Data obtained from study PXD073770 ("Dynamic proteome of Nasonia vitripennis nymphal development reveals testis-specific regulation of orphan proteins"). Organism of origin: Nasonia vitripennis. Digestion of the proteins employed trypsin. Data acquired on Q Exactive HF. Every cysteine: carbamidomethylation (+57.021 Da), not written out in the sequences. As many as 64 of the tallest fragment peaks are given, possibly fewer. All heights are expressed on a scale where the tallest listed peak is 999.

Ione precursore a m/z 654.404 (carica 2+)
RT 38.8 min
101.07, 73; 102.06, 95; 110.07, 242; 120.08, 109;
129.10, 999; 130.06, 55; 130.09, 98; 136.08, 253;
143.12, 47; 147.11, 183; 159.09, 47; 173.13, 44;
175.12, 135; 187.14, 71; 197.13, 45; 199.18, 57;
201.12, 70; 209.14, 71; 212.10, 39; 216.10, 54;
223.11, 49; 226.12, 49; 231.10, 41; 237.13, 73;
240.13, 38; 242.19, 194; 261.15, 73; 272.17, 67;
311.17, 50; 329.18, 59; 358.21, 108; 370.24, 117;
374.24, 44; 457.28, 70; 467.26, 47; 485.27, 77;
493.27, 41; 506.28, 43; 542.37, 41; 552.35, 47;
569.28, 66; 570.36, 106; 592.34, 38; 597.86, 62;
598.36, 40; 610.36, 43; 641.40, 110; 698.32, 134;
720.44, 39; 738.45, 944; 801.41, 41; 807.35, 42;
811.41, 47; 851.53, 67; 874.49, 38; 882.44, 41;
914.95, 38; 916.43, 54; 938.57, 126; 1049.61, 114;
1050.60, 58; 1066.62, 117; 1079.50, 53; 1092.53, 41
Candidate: LKQSLPPGLQVK [very high, 99%]
Modified residues: none | Elemental formula: C60H106N16O16 | Species: Nasonia vitripennis | Order taken from the database: P7-L9, Q10-V11
Fragment ions:
| m/z | ion |
|---|---|
| 101.07 | immonium Q |
| 129.10 | y1-H2O+ |
| 130.09 | y1-NH3+ |
| 147.11 | y1+ |
| 242.19 | b2+ |
| 311.17 | int. QSL-H2O |
| 329.18 | int. QSL |
| 370.24 | b3+ |
| 374.24 | y3+ |
| 457.28 | b4+ |
| 493.27 | int. PPGLQ |
| 542.37 | a5+ |
| 552.35 | b5-H2O+ |
| 570.36 | b5+ |
| 597.86 | y11++ |
| 641.40 | y6+ |
| 738.45 | y7+ |
| 851.53 | y8+ |
| 938.57 | y9+ |
| 1049.61 | y10-NH3+ |
| 1066.62 | y10+ |
Probably co-isolated: HVANFEIAYDAEKDPNK (3+), giving b2+ 237.13, y2+ 261.15, y3+ 358.21, b5+ 569.28, b6+ 698.32, y7+ 801.41, b7+ 811.41, b8+ 882.44, y8+ 916.43, y9+ 1079.50